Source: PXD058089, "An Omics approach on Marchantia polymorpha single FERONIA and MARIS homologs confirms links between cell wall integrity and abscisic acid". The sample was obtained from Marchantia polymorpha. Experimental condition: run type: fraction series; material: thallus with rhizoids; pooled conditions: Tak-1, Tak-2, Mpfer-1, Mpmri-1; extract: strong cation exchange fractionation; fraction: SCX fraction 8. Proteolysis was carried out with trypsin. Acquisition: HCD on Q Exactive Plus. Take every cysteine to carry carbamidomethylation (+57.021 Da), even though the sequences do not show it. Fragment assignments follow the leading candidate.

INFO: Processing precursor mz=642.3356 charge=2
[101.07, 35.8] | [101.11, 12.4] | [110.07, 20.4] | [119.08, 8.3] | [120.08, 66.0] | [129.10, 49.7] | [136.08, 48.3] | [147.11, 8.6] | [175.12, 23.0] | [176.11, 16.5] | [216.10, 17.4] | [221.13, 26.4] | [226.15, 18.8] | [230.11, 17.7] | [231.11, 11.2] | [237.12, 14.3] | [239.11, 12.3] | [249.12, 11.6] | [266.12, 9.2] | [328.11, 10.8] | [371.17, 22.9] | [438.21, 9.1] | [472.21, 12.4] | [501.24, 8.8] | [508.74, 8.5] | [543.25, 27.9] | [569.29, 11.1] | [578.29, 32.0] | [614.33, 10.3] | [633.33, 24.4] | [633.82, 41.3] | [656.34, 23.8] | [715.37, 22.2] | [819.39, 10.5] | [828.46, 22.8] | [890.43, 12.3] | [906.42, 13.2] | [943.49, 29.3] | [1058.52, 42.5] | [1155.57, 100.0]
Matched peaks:
* 101.11 = a1
* 136.08 = immonium Y
* 175.12 = y1
* 226.15 = b2
* 328.11 = int PDD
* 501.24 = y3
* 569.29 = b5
* 578.29 = y9^2
* 614.33 = y4
* 633.33 = p-H2O^2
* 633.82 = p-NH3^2
* 715.37 = y5
* 828.46 = y6
* 943.49 = y7
* 1058.52 = y8
* 1155.57 = y9
Proposed peptide: KPDDLTLYYR (very high)
Precursor mass error: +0.7 ppm; Matched intensity: 50%; Backbone bonds with an ion: 8 of 9; Precursor neutral mass: 1282.657 Da; Order not shown by the fragments: none